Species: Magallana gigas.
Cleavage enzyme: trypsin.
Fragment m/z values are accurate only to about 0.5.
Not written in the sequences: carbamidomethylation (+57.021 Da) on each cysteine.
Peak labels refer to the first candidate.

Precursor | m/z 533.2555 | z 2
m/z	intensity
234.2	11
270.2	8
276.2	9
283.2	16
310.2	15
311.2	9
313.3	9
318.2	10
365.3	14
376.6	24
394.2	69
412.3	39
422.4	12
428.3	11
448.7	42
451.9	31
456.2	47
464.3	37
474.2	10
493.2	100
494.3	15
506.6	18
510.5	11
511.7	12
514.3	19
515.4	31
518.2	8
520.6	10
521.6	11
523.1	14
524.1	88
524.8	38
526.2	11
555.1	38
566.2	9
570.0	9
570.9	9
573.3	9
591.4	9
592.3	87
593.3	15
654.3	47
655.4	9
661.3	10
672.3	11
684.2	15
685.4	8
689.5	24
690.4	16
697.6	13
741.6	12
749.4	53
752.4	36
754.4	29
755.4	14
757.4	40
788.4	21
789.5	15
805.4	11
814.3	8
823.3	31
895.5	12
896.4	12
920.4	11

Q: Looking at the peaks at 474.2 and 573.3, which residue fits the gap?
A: Measured gap 99.1 versus residue mass 99.1: a match to valine (V).

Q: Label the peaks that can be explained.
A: 493.2 is y4, 524.1 is prec-H2O++, 592.3 is y5, 394.2 is y3, 456.2 is b4-H2O, 654.3 is b6-H2O, 412.3 is y7++, 752.4 is y6, 823.3 is y7, 376.6 is y6++, 494.3 is y4 M+1, 593.3 is y5 M+1, 234.2 is y2, 672.3 is b6, 474.2 is b4, 655.4 is b6-H2O M+1, 573.3 is b5, 814.3 is b7-H2O

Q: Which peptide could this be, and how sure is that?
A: ELACVVCSK
Certainty: 0.99
Runners-up: nothing close